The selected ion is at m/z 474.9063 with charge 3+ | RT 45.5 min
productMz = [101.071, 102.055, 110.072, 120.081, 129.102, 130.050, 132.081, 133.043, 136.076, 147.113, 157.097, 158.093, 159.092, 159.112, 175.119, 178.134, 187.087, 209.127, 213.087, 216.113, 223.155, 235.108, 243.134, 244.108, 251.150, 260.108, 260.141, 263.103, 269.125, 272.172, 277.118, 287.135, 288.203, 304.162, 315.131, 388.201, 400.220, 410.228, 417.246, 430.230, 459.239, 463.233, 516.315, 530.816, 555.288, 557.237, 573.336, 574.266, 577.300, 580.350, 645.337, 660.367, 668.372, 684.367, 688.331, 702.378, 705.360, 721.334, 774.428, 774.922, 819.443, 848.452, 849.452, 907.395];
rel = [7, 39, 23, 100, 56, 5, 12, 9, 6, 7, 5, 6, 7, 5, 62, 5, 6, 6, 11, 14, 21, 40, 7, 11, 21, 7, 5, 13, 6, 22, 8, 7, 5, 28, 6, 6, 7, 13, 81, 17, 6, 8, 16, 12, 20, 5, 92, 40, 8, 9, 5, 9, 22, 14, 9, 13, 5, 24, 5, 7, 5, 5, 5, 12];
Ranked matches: {"KMQADFEGVLER": 0.99}
Molecular formula: C61H99N17O20S; Monoisotopic mass: 1421.6973 Da; Precursor error: -0.2 ppm; Backbone bonds with an ion: 10 of 11; Measured neutral mass: 1421.697 Da
Peak identities:
y1: 175.119
y2: 304.162
y3: 417.246
y3++: 209.127
y4: 516.315
y5: 573.336
y6: 702.378
y7: 849.452
b2: 260.141
b3: 388.201
b4: 459.239
b5: 574.266
b6: 721.334
b8: 907.395
y1-NH3: 158.093
y2-NH3: 287.135
y3-NH3: 400.220
y6-H2O: 684.367
b5-NH3: 557.237
internal GV-CO: 129.102
internal GV: 157.097
internal DF-CO: 235.108
internal LE: 243.134
internal MQ: 260.108
internal DF: 263.103
internal FE: 277.118
internal QAD: 315.131
Imm-Q: 101.071
Imm-E: 102.055
Imm-F: 120.081

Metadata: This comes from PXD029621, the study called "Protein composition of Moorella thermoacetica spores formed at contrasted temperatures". The sample was taken from Moorella thermoacetica ATCC 39073. Cleavage enzyme: trypsin. MS/MS on Exactive Plus, fragmentation by HCD.